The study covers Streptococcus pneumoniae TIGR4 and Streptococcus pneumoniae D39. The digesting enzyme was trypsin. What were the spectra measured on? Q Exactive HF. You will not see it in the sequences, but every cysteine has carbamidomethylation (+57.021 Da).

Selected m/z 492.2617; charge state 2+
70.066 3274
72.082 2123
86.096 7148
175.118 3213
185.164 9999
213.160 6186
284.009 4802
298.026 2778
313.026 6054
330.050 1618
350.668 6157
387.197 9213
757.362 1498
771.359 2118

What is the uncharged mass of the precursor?
The m/z less the proton mass (1.00728), all multiplied by 2, is 982.509 Da.

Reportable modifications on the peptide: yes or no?
The answer is no.

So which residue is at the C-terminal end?
R (arginine).

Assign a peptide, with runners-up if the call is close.
VIAPTDPDR (0.99)

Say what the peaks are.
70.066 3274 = immonium P
72.082 2123 = immonium V
86.096 7148 = immonium L/I
175.118 3213 = y1
185.164 9999 = a2
213.160 6186 = b2
284.009 4802 = unknown
298.026 2778 = unknown
313.026 6054 = unknown
330.050 1618 = unknown
350.668 6157 = y6^2
387.197 9213 = y3
757.362 1498 = unknown
771.359 2118 = y7